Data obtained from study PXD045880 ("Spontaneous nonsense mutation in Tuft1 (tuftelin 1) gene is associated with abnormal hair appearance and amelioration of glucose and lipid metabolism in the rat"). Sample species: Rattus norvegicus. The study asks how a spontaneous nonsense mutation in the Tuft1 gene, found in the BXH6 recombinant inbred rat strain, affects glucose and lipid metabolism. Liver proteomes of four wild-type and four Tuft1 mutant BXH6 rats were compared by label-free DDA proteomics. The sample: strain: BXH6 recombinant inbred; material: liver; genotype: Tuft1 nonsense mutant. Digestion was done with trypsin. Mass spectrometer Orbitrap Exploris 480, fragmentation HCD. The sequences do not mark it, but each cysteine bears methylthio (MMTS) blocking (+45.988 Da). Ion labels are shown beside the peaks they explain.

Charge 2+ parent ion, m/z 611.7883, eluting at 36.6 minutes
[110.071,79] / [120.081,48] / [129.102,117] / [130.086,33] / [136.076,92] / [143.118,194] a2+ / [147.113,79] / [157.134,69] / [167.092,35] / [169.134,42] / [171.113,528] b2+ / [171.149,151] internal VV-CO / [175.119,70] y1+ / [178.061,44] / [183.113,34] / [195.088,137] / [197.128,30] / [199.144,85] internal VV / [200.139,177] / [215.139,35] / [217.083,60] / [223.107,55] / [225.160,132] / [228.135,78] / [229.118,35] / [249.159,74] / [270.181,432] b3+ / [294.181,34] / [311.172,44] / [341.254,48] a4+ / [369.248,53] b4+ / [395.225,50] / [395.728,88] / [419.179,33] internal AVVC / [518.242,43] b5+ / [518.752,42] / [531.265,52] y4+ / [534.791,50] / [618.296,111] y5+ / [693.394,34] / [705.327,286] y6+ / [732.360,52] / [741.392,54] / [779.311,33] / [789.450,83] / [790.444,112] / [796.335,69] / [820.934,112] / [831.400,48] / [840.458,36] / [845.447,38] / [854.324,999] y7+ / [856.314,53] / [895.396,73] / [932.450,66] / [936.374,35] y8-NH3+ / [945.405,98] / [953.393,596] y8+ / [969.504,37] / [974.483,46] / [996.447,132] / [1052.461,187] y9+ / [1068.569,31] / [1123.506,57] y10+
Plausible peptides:
  VAVVCSSNQNR (almost certain, 99%)
Modifications: only the fixed ones; Formula: C47H83N17O17S2; Calculated monoisotopic mass: 1221.5594 Da; Precursor mass error: +2.1 ppm; Protein match: RNA polymerase II subunit A C-terminal domain phosphatase SSU72 (Ssu72, Q4KLK9); Residues: 8-18; Observed mass: 1221.562 Da; Order not fixed by the main ion series: N8-N10